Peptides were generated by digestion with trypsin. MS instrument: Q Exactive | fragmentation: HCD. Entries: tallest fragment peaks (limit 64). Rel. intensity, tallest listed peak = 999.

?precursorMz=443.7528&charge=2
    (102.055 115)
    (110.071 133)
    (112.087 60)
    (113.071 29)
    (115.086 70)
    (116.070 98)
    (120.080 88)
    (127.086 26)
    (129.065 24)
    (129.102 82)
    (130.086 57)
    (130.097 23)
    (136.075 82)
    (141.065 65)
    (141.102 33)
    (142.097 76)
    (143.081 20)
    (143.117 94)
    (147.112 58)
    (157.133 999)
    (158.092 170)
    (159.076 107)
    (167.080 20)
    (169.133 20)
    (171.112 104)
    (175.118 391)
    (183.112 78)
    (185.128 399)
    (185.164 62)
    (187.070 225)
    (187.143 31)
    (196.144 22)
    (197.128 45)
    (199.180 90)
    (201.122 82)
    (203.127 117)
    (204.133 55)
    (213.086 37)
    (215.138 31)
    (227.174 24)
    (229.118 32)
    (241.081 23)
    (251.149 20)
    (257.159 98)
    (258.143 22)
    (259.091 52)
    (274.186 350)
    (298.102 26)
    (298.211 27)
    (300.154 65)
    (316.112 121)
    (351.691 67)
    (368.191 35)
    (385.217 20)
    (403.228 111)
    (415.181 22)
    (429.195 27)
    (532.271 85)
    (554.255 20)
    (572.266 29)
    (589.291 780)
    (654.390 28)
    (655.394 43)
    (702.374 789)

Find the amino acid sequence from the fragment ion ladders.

The precursor at m/z 443.7528 with charge 2+ has a neutral mass of 885.491 Da.

y series | from C-terminus | start H2O + H+ (19.018):
y1 175.118: +156.100 = R
y2 274.186: +99.068 = V
y3 403.228: +129.042 = E
y4 532.271: +129.043 = E
y5 589.291: +57.020 = G
y6 702.374: +113.083 = L/I
MH+ - last y ion: 184.12 = possibly A + L/I

Here is the b series, read from the N-terminus and starting from a proton (1.007):
b2 185.128: +184.121 = possibly A + L/I
b3 298.211: +113.083 = L/I

Sequence with mass gaps: [gap 184.121]LGEEVR. Each L may be isoleucine.

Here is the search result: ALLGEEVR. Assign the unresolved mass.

The gap of 184.121 is AL, calculated 184.121.
Its calculated mass is 885.492 Da, and the precursor gives 885.491.

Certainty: 99%
Fragment annotation:
157.133: a2+
702.374: y6+
589.291: y5+
185.128: b2+
175.118: y1+
274.186: y2+
187.070: int(GE)
158.092: y1-NH3+
316.112: int(GEE)
102.055: imm(E)
403.228: y3+
159.076: int(GE-CO)
171.112: int(LG)
257.159: y2-NH3+
143.117: int(LG-CO)
199.180: int(LL-CO)
532.271: y4+
201.122: int(EV-CO)
351.691: y6++
300.154: int(LGE)
112.087: imm(R-NH3)
259.091: int(EE)
229.118: int(EV)
572.266: y5-NH3+
298.211: b3+
429.195: int(LGEE)
298.102: int(GEE-H2O)
227.174: int(LL)
241.081: int(EE-H2O)
415.181: int(GEEV)
385.217: y3-H2O+